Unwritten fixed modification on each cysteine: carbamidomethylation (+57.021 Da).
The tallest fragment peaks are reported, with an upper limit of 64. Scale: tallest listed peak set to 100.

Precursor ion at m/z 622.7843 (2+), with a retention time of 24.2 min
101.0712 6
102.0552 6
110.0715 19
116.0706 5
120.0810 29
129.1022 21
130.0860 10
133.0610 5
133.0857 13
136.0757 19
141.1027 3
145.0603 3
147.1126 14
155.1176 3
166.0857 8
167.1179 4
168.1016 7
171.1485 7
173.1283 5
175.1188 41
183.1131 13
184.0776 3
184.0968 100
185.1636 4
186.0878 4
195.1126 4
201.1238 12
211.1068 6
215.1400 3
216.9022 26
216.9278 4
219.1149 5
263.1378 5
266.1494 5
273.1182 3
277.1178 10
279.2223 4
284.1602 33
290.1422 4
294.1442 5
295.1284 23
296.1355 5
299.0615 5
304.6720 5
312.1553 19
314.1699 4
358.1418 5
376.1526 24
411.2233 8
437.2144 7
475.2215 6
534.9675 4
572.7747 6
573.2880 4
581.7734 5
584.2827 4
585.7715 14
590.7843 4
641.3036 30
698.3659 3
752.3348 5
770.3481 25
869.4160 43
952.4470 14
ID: K[Succinyl]M[Oxidation]VEGFFDR
How sure: 0.90
Chemical formula: C55H81N13O18S
Backbone bonds with an ion: 7 of 8
From protein: Glutamate dehydrogenase 1, mitochondrial (Glud1, P26443)
Taxon: Mus musculus
Neutral mass: 1243.554 Da
Peptide ends: one end was not made by the enzyme
Order not fixed by the main ion series: K1-M2
Marked peaks: 175.1188 y1, 290.1422 y2, 437.2144 y3, 584.2827 y4, 641.3036 y5, 770.3481 y6, 869.4160 y7, 376.1526 b2, 475.2215 b3, 273.1182 y2-17, 752.3348 y6-18, 952.4470 y8-64, 312.1553 b2-64, 358.1418 b2-18, 411.2233 b3-64, 201.1238 a1, 590.7843 prec-64(2+), 102.0552 immonium E, 120.0810 immonium F

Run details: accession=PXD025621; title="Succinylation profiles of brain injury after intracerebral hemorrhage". Sampled organism(s): Mus musculus. Enzymatic digestion was performed using trypsin. How were the spectra acquired? On Q Exactive HF, using HCD.